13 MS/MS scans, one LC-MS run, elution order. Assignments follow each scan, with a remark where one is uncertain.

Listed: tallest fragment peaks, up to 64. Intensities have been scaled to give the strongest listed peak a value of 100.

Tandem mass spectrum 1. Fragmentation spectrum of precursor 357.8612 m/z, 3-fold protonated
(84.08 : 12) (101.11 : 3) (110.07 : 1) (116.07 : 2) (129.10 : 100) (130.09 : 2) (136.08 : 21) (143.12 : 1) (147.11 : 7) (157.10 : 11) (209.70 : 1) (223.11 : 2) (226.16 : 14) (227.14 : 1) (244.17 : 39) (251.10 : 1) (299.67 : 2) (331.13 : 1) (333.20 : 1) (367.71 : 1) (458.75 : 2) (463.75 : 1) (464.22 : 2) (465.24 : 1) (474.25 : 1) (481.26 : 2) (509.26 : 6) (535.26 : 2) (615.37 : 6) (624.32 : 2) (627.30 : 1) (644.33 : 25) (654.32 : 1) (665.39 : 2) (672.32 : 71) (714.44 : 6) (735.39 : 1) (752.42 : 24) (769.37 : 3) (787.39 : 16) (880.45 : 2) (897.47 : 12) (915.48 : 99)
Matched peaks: y1 +K = 147.11, y2 +P = 244.17, y6 = 665.39, y6^2 = 333.20, y7 +S = 752.42, y8 +Y = 915.48, b2 +GV = 157.10, y1-17 = 130.09, y2-18 = 226.16, y2-17 = 227.14, y7-17 = 735.39, y7-18^2 = 367.71, y8-18 = 897.47, a2 = 129.10, internal-YS-28 = 223.11, internal-YS = 251.10, internal-YSGR = 464.22, imm. K-17 = 84.08, imm. K = 101.11, imm. H = 110.07, imm. Y = 136.08
Putative peptide: GVYSGRAHPK, 99%
Chemical formula: C47H74N16O13
Theoretical neutral mass: 1070.5621 Da
Error: -0.3 ppm
Neutral mass: 1070.562 Da
Order taken from the database: G1-V2, G5-H8

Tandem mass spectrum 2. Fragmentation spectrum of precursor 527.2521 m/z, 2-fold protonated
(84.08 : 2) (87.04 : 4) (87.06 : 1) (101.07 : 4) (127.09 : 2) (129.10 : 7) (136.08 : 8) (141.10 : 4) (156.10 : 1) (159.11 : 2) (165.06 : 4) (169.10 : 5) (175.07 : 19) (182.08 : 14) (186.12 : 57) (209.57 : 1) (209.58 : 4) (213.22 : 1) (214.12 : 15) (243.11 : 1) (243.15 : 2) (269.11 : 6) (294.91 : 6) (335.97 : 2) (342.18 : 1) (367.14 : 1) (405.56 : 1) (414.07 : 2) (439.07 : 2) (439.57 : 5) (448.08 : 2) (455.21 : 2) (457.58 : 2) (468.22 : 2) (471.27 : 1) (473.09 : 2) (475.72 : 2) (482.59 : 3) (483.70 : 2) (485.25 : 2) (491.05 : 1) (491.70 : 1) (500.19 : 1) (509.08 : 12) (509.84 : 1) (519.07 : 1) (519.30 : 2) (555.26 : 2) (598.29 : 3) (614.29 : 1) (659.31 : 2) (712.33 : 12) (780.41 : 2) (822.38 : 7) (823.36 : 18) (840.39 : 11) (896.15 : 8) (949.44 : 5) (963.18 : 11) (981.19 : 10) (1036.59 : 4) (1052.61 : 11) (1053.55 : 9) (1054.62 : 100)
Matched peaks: y1 +Y = 182.08, y2 +S = 269.11, y5 +KNS = 598.29, y6 +N = 712.33, y7 +Q = 840.39, b2 +NV = 214.12, b3 +Q = 342.18, y7-18 = 822.38, y7-17 = 823.36, a1 = 87.06, a2 = 186.12, internal-QNKN = 485.25, imm. K-17 = 84.08, imm. Q = 101.07, imm. Y = 136.08
Putative peptide: NVQNKNSSY, 99%
Chemical formula: C43H68N14O17
Theoretical neutral mass: 1052.4887 Da
Error: +0.9 ppm
Neutral mass: 1052.490 Da
Order taken from the database: N1-V2, K5-S7

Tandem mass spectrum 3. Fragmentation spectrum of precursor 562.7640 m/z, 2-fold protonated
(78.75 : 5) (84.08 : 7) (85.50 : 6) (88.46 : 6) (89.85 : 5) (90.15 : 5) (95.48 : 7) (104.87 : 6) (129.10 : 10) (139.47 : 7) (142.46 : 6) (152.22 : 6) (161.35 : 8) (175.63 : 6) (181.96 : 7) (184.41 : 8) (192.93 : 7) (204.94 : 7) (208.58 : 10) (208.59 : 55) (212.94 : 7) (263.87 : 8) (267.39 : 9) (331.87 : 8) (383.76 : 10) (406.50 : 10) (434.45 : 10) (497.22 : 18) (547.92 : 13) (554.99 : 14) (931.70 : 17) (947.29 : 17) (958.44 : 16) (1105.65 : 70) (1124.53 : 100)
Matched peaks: y4 = 497.22, imm. K-17 = 84.08
Putative peptide: KPWTDCTQF-(-0.98), 60%
Neutral mass: 1123.513 Da

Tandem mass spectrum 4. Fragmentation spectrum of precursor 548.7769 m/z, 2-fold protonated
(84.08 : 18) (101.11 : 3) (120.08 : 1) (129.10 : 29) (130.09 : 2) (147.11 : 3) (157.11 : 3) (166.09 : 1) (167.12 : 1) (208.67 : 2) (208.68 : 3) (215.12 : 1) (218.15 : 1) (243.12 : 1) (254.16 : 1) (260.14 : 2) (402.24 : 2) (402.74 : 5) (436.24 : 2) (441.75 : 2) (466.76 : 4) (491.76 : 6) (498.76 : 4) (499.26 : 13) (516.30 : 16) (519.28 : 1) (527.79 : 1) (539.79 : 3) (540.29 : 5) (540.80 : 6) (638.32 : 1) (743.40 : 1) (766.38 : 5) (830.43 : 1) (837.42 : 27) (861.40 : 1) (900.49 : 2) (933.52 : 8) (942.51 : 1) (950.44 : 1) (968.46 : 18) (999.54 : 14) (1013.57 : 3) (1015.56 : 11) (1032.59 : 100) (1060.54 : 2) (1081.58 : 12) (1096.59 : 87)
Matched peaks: y1 +K = 147.11, y2 +A = 218.15, y6 = 638.32, y8 +GA = 766.38, y9 +A = 837.42, y10 +M = 968.46, b2 +KM = 260.14, b10 = 950.44, y1-18 = 129.10, y1-17 = 130.09, b2-17 = 243.12, b9-18 = 861.40, a1 = 101.11, imm. K-17 = 84.08
Putative peptide: KMAGAMSTTAK, 99%
Chemical formula: C44H81N13O15S2
Theoretical neutral mass: 1095.5417 Da
Error: -2.2 ppm
Neutral mass: 1095.539 Da
Order taken from the database: G4-A5, M6-T9

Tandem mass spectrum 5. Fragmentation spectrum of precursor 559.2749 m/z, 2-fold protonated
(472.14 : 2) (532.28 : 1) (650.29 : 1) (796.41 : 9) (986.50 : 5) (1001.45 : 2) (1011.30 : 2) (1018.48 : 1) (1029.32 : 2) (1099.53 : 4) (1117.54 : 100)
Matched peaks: y6 = 650.29, y9 +PRD = 1018.48, b7 = 796.41, y9-17 = 1001.45, p = 1117.54
Putative peptide: VPRDRGDTAM, 90%
Chemical formula: C44H76N16O16S
Theoretical neutral mass: 1116.5346 Da
Error: +0.6 ppm
Neutral mass: 1116.535 Da
Order taken from the database: P2-D4, R5-D7, T8-M10

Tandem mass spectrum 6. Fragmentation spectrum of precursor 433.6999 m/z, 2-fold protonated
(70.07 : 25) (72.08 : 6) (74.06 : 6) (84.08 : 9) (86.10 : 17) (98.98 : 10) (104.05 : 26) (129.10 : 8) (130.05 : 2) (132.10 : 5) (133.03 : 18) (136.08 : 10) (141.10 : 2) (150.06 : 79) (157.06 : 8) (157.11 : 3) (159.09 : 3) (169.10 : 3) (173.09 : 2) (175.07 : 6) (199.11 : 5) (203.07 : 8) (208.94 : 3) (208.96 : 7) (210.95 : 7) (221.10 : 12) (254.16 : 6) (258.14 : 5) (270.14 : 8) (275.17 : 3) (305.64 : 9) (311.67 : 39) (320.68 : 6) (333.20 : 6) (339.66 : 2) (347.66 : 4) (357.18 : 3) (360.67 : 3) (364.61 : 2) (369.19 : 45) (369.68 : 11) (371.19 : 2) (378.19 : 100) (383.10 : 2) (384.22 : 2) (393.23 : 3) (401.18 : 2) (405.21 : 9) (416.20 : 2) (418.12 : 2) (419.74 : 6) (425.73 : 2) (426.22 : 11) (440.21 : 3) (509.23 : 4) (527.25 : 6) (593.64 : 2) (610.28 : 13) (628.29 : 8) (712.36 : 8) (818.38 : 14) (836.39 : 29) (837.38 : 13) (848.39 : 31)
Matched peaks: y1 +M = 150.06, y2 +A = 221.10, b2 +TP = 199.11, b3 +A = 270.14, b4 +T = 371.19, b5-18 = 440.21, b6-18 = 527.25, b7-18 = 628.29, a1 = 74.06, internal-PATS = 357.18, imm. P = 70.07, imm. M = 104.05
Putative peptide: TPATSSTAM, 99%
Chemical formula: C34H59N9O15S
Theoretical neutral mass: 865.3851 Da
Error: +0.1 ppm
Neutral mass: 865.385 Da
Order taken from the database: T1-P2, S5-T7

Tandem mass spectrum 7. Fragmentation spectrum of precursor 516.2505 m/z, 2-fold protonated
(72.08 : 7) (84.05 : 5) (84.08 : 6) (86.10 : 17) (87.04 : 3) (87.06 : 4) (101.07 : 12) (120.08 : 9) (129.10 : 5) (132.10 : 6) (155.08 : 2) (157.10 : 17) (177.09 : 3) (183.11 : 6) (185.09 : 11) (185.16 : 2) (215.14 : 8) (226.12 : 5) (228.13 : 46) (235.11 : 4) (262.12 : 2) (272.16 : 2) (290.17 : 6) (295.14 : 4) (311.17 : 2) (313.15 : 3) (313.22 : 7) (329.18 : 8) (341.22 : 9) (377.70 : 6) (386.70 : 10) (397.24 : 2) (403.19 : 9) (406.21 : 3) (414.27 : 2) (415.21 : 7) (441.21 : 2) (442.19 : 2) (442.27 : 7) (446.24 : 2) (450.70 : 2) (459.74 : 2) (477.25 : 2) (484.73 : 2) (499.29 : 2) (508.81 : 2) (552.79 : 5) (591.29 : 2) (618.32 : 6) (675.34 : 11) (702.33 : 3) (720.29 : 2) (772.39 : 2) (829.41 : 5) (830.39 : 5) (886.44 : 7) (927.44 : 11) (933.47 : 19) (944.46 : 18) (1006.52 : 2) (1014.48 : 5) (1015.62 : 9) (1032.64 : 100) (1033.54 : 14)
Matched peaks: y1 +L = 132.10, y2 +C = 235.11, y4 +KN = 477.25, y5 +N = 591.29, y8 +PQQ = 944.46, b2 +SP = 185.09, b3 +Q = 313.15, b4 +Q = 441.21, b8^2 = 450.70, y6-17 = 702.33, y7-17 = 830.39, y8-17 = 927.44, b3-18 = 295.14, b8-17^2 = 442.19, a2 = 157.10, imm. Q-17 = 84.05, imm. K-17 = 84.08, imm. L/I = 86.10, imm. N = 87.06, imm. Q = 101.07
Putative peptide: SPQQNKNCL, 99%
Chemical formula: C41H70N14O15S
Theoretical neutral mass: 1030.4866 Da
Error: -0.1 ppm
Neutral mass: 1030.486 Da
Order taken from the database: K6-N7

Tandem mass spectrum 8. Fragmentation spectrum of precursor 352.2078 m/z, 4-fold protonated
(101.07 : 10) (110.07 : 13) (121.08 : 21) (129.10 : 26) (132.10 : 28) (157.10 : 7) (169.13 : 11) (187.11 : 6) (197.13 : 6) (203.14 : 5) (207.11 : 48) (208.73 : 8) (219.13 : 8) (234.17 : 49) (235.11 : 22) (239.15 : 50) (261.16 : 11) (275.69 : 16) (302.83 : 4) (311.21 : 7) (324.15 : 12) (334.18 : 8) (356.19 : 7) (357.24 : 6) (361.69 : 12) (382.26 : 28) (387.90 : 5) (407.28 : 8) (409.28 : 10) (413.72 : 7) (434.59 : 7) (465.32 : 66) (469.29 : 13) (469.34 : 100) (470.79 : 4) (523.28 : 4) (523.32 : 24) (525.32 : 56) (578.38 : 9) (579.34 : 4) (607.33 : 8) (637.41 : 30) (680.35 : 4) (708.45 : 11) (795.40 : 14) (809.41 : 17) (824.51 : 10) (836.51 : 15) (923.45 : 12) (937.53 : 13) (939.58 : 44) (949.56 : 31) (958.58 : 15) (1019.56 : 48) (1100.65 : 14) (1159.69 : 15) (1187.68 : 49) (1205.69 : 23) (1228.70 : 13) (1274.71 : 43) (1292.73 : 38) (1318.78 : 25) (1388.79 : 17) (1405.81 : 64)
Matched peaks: y1 +L = 132.10, y2 +S = 219.13, y3 +H = 356.19, y8 = 937.53, y11 +PRK = 1318.78, b4 = 469.29, b10 = 1187.68, b11 +S = 1274.71, a2 = 157.10, a10 = 1159.69, p = 1405.81, imm. H = 110.07
Putative peptide: SPRKPVAKWHSL, 90%
Chemical formula: C65H104N20O15
Theoretical neutral mass: 1404.7990 Da
Error: +2.2 ppm
Neutral mass: 1404.802 Da
Order taken from the database: P2-K4, P5-W9

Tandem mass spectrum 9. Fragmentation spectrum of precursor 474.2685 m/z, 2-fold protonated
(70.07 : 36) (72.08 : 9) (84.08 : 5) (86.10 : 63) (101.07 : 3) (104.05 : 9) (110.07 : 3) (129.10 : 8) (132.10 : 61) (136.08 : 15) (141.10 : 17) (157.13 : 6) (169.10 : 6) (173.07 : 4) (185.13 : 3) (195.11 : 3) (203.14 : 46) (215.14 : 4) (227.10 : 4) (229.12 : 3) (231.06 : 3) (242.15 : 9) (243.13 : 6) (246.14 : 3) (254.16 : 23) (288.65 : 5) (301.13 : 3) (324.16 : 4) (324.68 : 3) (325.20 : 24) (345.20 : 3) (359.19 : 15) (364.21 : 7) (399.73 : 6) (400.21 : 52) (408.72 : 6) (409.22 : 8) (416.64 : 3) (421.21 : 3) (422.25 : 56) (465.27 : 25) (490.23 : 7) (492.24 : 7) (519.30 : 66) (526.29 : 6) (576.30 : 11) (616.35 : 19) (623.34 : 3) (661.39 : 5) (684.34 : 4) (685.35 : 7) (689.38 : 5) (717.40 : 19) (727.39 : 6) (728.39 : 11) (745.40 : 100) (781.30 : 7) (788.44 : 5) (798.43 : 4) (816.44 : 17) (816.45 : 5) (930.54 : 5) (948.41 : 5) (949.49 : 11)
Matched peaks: y1 +L = 132.10, y2 +A = 203.14, y5 +PPE = 526.29, y6 +P = 623.34, b2 +RP = 254.16, b3 +A = 325.20, b4 +P = 422.25, b5 +P = 519.30, b6 +P = 616.35, b7 +E = 745.40, b8 +A = 816.44, b8^2 = 408.72, y2-18 = 185.13, b7-18 = 727.39, b8-18 = 798.43, a7 = 717.40, a8 = 788.44, internal-PA-28 = 141.10, internal-PA = 169.10, internal-PP = 195.11, internal-PE = 227.10, internal-PPE = 324.16, internal-PPPE = 421.21, internal-PPPEA = 492.24, imm. P = 70.07, imm. L/I = 86.10
Putative peptide: RPAPPPEAL, 99%
Chemical formula: C43H70N12O12
Theoretical neutral mass: 946.5236 Da
Error: -1.2 ppm
Neutral mass: 946.522 Da
Order taken from the database: R1-P2

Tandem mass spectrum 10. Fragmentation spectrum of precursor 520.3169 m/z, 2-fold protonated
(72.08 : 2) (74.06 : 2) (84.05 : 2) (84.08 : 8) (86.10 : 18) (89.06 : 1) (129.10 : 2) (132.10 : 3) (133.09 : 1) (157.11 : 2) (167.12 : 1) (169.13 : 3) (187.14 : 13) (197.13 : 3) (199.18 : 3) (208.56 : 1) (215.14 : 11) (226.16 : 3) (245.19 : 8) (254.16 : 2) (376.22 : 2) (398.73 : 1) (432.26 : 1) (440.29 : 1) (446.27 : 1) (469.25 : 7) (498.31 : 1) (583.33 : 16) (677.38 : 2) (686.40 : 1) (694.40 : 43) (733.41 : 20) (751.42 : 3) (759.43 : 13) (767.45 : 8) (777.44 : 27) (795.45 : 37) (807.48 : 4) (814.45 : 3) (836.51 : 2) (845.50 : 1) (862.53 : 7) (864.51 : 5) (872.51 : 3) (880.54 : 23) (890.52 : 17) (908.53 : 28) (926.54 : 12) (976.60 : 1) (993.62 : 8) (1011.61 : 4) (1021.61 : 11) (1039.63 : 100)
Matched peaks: y1 +L = 132.10, y2 +L = 245.19, b2 +RP = 254.16, b4 +NT = 469.25, b6 +PK = 694.40, b7 +T = 795.45, b8 +L = 908.53, b6-17 = 677.38, b7-18 = 777.44, b8-18 = 890.52, a7 = 767.45, a8 = 880.54, p = 1039.63, internal-PKTL = 440.29, imm. T = 74.06, imm. K-17 = 84.08, imm. L/I = 86.10
Putative peptide: RPNTPKTLL, 99%
Chemical formula: C46H82N14O13
Theoretical neutral mass: 1038.6186 Da
Error: +0.6 ppm
Neutral mass: 1038.619 Da
Order taken from the database: R1-P2, N3-T4, P5-K6

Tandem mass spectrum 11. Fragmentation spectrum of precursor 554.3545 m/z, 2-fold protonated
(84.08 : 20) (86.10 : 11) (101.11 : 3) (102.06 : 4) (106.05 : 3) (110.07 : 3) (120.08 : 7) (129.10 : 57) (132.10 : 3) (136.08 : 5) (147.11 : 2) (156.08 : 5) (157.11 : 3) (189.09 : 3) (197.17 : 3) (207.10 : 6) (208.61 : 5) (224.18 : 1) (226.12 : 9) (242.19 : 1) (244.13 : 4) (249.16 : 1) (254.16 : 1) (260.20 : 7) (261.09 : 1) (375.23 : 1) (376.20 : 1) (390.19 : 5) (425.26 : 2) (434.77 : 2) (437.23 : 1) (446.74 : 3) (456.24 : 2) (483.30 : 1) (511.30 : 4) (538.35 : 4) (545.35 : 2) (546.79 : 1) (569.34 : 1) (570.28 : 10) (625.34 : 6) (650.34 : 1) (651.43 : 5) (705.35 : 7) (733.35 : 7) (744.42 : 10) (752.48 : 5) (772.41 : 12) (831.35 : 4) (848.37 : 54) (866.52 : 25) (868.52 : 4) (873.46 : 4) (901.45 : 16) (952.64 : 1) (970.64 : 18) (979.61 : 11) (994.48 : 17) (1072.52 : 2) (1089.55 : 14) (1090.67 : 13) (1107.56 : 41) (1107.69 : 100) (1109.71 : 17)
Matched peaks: y1 +H = 156.08, y3 +LR = 425.26, y4 +I = 538.35, y5 +L = 651.43, y6 +T = 752.48, y7 +N = 866.52, y8 +L = 979.61, b2 +KL = 242.19, b8 = 952.64, b2-18 = 224.18, a1 = 101.11, p-18^2 = 545.35, imm. K-17 = 84.08, imm. L/I = 86.10, imm. H = 110.07
Putative peptide: KLNTLILRH, 90%
Chemical formula: C50H90N16O12
Theoretical neutral mass: 1106.6924 Da
Error: +1.8 ppm
Neutral mass: 1106.694 Da
Order taken from the database: L7-R8
Probably co-isolated: RPAMNYDKL [z=2] - y1 = 132.10, b2 = 254.16, y2 = 260.20, y3 = 375.23, b4 = 456.24, b5 = 570.28, b6 = 733.35, b7 = 848.37

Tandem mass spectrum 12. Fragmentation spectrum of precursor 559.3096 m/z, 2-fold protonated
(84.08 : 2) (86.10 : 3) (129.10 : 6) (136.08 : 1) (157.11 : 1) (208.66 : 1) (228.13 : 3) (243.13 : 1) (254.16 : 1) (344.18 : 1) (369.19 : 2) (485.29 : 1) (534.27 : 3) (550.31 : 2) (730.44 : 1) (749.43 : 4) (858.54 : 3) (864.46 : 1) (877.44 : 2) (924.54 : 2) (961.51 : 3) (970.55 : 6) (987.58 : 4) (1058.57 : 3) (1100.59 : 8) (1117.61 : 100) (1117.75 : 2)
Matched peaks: y7 = 749.43, y8 +D = 864.46, y9 +P = 961.51, b2 +RP = 254.16, b3 +D = 369.19, p-18^2 = 550.31, p = 1117.61, imm. L/I = 86.10
Putative peptide: RPDGGRTLVF, 90%
Chemical formula: C49H80N16O14
Theoretical neutral mass: 1116.6040 Da
Error: +0.6 ppm
Neutral mass: 1116.605 Da
Order taken from the database: G4-F10

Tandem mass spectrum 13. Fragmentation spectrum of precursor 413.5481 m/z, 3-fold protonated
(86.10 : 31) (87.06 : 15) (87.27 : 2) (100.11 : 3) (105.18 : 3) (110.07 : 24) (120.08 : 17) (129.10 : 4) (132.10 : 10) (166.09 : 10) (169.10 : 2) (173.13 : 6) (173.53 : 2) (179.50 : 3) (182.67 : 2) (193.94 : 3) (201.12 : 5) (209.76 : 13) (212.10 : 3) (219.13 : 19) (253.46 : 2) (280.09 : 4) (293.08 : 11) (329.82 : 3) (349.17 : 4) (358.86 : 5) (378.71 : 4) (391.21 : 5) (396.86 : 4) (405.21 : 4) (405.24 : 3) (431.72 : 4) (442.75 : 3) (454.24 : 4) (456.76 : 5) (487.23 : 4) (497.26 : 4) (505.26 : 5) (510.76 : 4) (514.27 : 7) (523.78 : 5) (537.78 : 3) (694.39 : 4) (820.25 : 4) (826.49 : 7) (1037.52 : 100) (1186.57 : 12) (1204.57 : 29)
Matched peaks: y1 +L = 132.10, y2 +S = 219.13, y4 +MH = 487.23, y6^2 +RI = 378.71, y8^2 +GV = 456.76, y9^2 +D = 514.27, b2 +NP = 212.10, b9^2 = 510.76, y2-18 = 201.12, y9-18^2 = 505.26, a1 = 87.06, imm. L/I = 86.10, imm. H = 110.07
Putative peptide: NPDGVRIMHSL, 99%
Chemical formula: C52H87N17O16S
Theoretical neutral mass: 1237.6237 Da
Error: -1.0 ppm
Neutral mass: 1237.622 Da
Order taken from the database: N1-P2, G4-V5, R6-I7, M8-H9

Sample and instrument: The sample material stems from Homo sapiens. The peptides were analyzed without enzymatic digestion. Spectra were acquired on orbitrap.